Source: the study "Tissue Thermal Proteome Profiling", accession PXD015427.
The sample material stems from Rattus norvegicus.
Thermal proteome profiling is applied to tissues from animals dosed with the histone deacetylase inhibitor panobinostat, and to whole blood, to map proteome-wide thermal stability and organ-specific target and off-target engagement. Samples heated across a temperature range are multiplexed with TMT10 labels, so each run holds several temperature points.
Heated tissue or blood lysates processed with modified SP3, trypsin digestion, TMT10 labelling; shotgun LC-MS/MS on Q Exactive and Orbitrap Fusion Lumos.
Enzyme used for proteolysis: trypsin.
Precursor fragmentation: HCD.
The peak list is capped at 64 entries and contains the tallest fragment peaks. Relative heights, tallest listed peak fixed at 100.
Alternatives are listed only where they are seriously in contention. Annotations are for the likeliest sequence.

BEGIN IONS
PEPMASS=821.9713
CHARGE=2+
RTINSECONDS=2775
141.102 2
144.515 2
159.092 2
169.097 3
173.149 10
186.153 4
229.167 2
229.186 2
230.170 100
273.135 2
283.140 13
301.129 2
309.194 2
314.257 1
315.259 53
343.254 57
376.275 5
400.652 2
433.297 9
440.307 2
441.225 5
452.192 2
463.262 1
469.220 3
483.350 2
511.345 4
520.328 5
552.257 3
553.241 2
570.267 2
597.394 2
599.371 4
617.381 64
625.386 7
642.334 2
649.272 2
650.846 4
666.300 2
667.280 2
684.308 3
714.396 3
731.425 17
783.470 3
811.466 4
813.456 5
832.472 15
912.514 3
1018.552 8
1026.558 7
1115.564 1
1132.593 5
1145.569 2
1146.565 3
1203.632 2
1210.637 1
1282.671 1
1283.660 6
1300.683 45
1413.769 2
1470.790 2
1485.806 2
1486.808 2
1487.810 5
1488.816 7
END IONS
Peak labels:
y1 +K(tmt): 376.275
y2 +G: 433.297
y3 +S: 520.328
y4 +P: 617.381
y5 +N: 731.425
y6 +T: 832.472
y7 +W: 1018.552
y8 +N: 1132.593
y9 +A: 1203.632
y10 +P: 1300.683
y10^2: 650.846
b1 +(tmt)-I: 343.254
b2 +P: 440.307
b3 +A: 511.345
b4 +N: 625.386
b5 +W: 811.466
b6 +T: 912.514
b7 +N: 1026.558
b9 +PS: 1210.637
y4-18: 599.371
y5-17: 714.396
y8-17: 1115.564
y10-18: 1282.671
y10-17: 1283.660
y10-17^2: 642.334
a1: 315.259
a3: 483.350
a4: 597.394
a5: 783.470
prec-17^2: 813.456
int(PA-28): 141.102
int(PA): 169.097
int(NW-28): 273.135
int(PAN): 283.140
int(NW): 301.129
int(PANW): 469.220
int(PANWT): 570.267
int(PANWTN): 684.308
Imm-W: 159.092
cleaved tag: 230.170
Candidates, best first:
- (tmt)-IPANWTNPSGK(tmt) (confidence 0.99)
Chemical formula: C69[13C]8H121N17[15N]2O20
Precursor error: +2.2 ppm
Intensity explained: 88%
Bond coverage: 10 of 10
Protein match: Tripeptidyl-peptidase 2 (Tpp2, Q64560)
Neutral mass: 1641.928 Da
Residues the ladder does not order: none